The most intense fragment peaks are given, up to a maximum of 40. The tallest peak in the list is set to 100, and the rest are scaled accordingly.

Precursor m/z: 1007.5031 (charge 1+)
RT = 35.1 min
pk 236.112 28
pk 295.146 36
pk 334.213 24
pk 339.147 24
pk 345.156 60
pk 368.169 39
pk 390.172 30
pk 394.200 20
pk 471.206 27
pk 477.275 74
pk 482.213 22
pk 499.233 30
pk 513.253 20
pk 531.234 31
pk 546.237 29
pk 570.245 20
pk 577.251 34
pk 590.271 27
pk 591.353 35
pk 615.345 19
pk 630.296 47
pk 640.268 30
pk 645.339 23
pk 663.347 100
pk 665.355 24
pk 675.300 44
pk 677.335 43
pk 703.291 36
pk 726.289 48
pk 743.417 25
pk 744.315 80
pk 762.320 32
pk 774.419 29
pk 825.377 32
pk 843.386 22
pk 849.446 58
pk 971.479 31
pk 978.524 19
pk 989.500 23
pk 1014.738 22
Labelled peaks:
m/z 345.156: b3
m/z 477.275: y5
m/z 531.234: b4
m/z 570.245: b5-H2O
m/z 645.339: y6-H2O
m/z 663.347: y6
m/z 675.300: b6
m/z 744.315: b7-H2O
m/z 762.320: b7
m/z 843.386: b8-H2O
m/z 989.500: p-H2O
Match: SAWWGSSVK
ID confidence: 99%
Mods: none
Monoisotopic mass: 1006.4872 Da
Matched intensity: 36%
Backbone bonds with an ion: 4 of 8
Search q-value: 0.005
Protein's organism: Homo sapiens

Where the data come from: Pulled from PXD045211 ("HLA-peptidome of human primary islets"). Organism of origin: Homo sapiens. Experimental condition: material: pancreatic islets; clinical group: non-diabetic donor; treatment: none (untreated); extract: HLA class I-bound peptides (W6/32 immunoprecipitation). The peptides were not produced by a protease digestion step. Mass spectrometer used: timsTOF SCP.